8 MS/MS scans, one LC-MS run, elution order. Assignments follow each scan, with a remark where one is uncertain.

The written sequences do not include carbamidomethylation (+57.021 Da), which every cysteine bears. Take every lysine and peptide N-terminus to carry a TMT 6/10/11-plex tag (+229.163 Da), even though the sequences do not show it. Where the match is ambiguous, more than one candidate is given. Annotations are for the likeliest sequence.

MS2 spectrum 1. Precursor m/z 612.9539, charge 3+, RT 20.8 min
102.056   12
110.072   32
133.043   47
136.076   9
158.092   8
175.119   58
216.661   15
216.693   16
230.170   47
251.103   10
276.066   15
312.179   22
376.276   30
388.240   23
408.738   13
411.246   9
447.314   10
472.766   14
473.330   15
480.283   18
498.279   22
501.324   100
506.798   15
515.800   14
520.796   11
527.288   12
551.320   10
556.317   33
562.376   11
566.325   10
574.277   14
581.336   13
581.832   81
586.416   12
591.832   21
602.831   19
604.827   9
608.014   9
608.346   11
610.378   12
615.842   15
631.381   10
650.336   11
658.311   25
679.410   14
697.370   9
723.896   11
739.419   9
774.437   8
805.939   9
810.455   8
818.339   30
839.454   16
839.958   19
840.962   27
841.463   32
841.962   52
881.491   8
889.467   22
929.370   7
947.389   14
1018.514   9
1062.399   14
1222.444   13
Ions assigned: immonium E (102.056) | immonium H (110.072) | immonium C(cam) (133.043) | y1-NH3 (158.092) | y1 (175.119) | tag ion (230.170) | y2 (312.179) | b2 (388.240) | y3 (411.246) | a3 (473.330) | y4 (498.279) | b3 (501.324) | y5 (658.311) | b5 (774.437) | y6 (818.339) | b6 (889.467) | y7-H2O (929.370) | y7 (947.389) | b7 (1018.514) | y8 (1062.399) | y9 (1222.444)
Call: GTLICDECCSVHR selected as M+1
Confidence: confident, 99%
Alternatives: nothing close
Formula: C70[13C]4H123N22[15N]O25S3; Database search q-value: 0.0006; Order not fixed by the main ion series: G1-T2

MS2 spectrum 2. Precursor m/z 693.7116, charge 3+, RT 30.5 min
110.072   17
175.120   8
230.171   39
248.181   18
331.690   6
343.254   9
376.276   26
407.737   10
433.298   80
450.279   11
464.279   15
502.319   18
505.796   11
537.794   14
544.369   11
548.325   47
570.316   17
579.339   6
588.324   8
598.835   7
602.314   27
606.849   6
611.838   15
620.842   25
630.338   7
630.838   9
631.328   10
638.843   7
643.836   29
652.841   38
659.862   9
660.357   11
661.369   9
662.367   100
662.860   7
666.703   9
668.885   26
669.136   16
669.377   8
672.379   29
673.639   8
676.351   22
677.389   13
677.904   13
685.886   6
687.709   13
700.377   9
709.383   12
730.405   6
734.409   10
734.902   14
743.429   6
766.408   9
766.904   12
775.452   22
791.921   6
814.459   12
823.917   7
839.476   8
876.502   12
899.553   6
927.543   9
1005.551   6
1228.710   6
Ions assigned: tag ion (230.171) | y4^2+ (331.690) | y1 (376.276) | b5^2+ (407.737) | y2 (433.298) | b6^2+ (464.279) | b7^2+ (537.794) | y3 (548.325) | b8^2+ (602.314) | b3 (630.338) | b9-H2O^2+ (643.836) | b9^2+ (652.841) | y4 (662.367) | p-CH4SO^3+ (672.379) | p-H2O^3+ (687.709) | b10-H2O^2+ (700.377) | b10^2+ (709.383) | b4 (743.429) | b11^2+ (766.408) | b11^2+ isotope (766.904) | y5 (775.452) | b5 (814.459) | b12^2+ (823.917) | y6 (876.502) | a6 (899.553) | b6 (927.543) | y7 (1005.551)
Call: RDEIAIM(+15.99)ETINN(+0.98)GK
Confidence: confident, 99%
Alternatives: nothing close
Formula: C82[13C]8H153N21[15N]2O30S; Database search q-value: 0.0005; Order not fixed by the main ion series: R1-E3

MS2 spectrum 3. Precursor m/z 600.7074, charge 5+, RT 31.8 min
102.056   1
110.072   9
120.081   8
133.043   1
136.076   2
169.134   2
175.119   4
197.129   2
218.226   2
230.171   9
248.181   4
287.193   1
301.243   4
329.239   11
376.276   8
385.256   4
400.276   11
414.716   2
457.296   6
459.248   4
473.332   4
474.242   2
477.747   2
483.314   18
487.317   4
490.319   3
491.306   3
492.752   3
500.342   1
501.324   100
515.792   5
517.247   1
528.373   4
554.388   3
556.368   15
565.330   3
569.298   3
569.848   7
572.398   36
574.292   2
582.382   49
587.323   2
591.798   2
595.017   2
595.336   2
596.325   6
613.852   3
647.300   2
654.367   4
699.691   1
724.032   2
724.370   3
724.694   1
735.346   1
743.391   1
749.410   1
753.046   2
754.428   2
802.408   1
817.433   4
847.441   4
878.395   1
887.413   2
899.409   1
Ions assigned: immonium E (102.056) | immonium F (120.081) | y1 (175.119) | tag ion (230.171) | b1 (287.193) | y10^2+ (459.248) | y11^2+ (515.792) | y12^2+ (565.330) | b4 (596.325) | y13^2+ (613.852) | y21^3+ (724.032) | y21^3+ isotope (724.370) | b5 (743.391) | y22^3+ (753.046) | b14-H2O^2+ (878.395) | b14^2+ (887.413)
Call: GPPDFSSDEEREPTPVLGSGASVGR(+14.02)GR
Confidence: unlikely, 35%
Alternatives: nothing close

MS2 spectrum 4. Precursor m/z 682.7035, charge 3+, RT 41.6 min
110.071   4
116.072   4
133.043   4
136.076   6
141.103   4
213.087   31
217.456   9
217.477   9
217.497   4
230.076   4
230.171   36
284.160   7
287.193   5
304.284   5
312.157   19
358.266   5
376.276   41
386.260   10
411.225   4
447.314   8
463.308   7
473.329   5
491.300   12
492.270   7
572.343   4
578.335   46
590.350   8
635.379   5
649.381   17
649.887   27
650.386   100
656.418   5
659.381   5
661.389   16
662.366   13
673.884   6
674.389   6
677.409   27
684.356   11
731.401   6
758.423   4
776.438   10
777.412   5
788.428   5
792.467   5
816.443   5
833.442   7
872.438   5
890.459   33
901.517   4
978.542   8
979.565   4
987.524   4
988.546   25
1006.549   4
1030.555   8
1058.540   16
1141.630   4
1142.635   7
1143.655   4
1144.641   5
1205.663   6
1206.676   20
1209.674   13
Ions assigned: int N(+0.98)GG (230.076) | tag ion (230.171) | int PDV (312.157) | y1-H2O (358.266) | y1 (376.276) | int PDVV (411.225) | y2 (491.300) | b3-H2O (572.343) | y3 (578.335) | b3 (590.350) | y4-H2O (659.381) | b4 (661.389) | y4 (677.409) | y12-H2O^2+ (684.356) | b6 (833.442) | b7-H2O (872.438) | b7 (890.459) | b8 (987.524) | y7 (988.546) | a9 (1030.555) | b9 (1058.540)
Call: FNVAN(+0.98)GGPAPDVVSDK
Confidence: probable, 95%
Alternatives: nothing close
Formula: C85[13C]8H146N20[15N]2O29; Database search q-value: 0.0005; Order not fixed by the main ion series: F1-V3, N5-G6, P10-V12

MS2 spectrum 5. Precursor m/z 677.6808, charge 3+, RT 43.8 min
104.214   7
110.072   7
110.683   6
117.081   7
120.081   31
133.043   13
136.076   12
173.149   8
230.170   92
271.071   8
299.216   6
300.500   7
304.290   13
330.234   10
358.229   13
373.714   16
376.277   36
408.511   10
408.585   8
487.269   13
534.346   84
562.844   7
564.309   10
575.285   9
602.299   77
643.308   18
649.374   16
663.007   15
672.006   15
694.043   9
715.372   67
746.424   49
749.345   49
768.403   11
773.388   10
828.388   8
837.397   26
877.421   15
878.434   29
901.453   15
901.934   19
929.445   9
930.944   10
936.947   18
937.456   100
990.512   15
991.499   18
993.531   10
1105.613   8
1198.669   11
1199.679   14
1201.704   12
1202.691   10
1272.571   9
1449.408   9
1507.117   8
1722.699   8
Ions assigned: none
Call: unassigned

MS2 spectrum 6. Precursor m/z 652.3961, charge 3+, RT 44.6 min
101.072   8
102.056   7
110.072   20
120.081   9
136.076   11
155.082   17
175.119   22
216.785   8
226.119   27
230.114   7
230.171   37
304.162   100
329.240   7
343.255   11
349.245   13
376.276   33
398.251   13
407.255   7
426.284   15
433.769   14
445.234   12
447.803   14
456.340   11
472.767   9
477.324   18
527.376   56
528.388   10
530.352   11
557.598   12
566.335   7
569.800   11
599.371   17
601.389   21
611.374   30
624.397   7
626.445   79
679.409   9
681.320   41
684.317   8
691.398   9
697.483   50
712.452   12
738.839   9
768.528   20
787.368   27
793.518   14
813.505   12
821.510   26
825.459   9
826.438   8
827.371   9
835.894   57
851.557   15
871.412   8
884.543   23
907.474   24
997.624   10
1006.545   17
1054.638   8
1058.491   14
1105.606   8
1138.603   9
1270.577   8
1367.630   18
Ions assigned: immonium Q (101.072) | tag ion (230.171) | b1 (343.255) | y1 (376.276) | y3 (530.352) | b3 (599.371) | y4 (601.389) | b4 (712.452) | b5 (813.505) | b6 (884.543) | b7 (997.624) | b8 (1054.638)
Call: IQQLTALGATQAT(-18.01)AK
Confidence: possible, 40%
Alternatives: nothing close

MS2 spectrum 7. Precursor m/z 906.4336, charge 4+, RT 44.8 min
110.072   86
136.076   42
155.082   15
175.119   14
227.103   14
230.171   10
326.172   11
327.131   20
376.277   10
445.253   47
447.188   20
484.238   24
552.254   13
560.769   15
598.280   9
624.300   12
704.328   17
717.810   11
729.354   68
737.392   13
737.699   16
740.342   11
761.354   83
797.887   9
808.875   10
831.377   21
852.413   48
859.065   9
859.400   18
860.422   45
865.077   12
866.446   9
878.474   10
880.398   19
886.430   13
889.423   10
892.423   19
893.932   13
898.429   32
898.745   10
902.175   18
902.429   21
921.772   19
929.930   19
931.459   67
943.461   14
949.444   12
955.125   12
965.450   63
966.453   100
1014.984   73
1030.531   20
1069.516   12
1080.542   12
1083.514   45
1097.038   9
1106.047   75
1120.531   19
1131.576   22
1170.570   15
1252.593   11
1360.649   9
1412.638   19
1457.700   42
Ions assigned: none
Call: none found

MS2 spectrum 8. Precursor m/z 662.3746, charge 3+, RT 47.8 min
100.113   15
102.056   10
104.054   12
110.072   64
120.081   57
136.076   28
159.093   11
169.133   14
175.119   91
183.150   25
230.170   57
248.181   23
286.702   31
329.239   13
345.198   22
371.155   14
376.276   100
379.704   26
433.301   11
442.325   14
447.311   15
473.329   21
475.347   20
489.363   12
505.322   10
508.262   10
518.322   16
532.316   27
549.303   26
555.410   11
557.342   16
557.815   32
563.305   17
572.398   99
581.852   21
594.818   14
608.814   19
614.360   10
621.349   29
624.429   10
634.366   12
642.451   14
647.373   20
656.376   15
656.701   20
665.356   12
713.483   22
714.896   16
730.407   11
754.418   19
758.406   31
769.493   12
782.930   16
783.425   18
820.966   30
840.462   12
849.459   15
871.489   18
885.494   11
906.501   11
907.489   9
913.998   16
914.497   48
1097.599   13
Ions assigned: immonium H (110.072) | immonium Y (136.076) | y1 (175.119) | tag ion (230.170) | b1 (345.198) | b4^2+ (379.704) | b2 (508.262) | y10-NH3^2+ (549.303) | y5 (557.342) | y10^2+ (557.815) | b8^2+ (608.814) | y11^2+ (614.360) | b3 (621.349) | p-H2O^3+ (656.376) | p-NH3^3+ (656.701) | b9^2+ (665.356) | b10^2+ (714.896) | a4 (730.407) | b11-H2O^2+ (754.418) | b4 (758.406) | y7 (769.493) | y14^2+ (820.966) | b13^2+ (849.459) | b5 (871.489) | y10-NH3 (1097.599)
Call: DYLHLPPEIVPATLR with a sodium ion in place of a proton (+21.982 Da) (unlocalised)
Confidence: probable, 90%
Alternatives: nothing close

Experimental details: organism=Rattus norvegicus. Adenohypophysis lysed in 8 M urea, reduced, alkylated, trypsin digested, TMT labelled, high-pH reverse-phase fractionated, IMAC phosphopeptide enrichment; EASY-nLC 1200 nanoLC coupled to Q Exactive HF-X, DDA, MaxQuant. Recorded for this sample: material: adenohypophysis; multiplexed conditions: negative control and GnRH (gonadorelin) treated. The protease here was trypsin. Spectra were acquired by HCD fragmentation.